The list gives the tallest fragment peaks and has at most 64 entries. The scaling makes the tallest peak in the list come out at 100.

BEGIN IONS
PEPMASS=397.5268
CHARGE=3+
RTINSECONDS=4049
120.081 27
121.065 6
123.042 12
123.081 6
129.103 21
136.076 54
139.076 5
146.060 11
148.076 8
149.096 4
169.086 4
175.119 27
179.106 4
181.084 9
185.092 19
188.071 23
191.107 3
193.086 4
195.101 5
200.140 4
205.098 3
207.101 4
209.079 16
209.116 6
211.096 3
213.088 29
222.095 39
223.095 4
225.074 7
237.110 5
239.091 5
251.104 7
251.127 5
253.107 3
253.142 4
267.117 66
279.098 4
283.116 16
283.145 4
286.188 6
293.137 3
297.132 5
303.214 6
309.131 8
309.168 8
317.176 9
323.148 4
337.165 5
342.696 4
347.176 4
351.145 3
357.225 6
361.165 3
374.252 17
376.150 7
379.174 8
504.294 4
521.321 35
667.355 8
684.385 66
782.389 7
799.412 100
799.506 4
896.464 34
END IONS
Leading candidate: MYPDYFAKR
Conf.: 0.99
Modified residues: none
Calculated mass: 1189.5590 Da
Error: -0.4 ppm
Explained intensity: 63%
Cleavages seen: 7 of 8
Source protein: NADH dehydrogenase [ubiquinone] 1 beta subcomplex subunit 9 (NDUFB9, Q9Y6M9)
Organism: Homo sapiens
Measured neutral mass: 1189.559 Da
Stretches of unproven order: M1-Y2
Fragment assignments: immonium F at 120.081, immonium Y at 136.076, y1 at 175.119, int. PD-CO at 185.092, int. AK at 200.140, int. PD at 213.088, int. DY-CO at 251.104, a2 at 267.117, int. DY at 279.098, y2-NH3 at 286.188, y2 at 303.214, y5++ at 342.696, y3-NH3 at 357.225, y3 at 374.252, int. YPD at 376.150, y4-NH3 at 504.294, y4 at 521.321, y5-NH3 at 667.355, y5 at 684.385, y6-NH3 at 782.389, y6 at 799.412, y7 at 896.464

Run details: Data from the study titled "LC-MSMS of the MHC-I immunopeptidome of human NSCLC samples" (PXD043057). The sample comes from Homo sapiens. The sample: material: lung tumor tissue; clinical group: non-small cell lung carcinoma; extract: MHC class I immunoprecipitation (W6/32), eluted peptides. No digest: the peptides were measured without adding a protease. Measurements were performed with orbitrap as the instrument.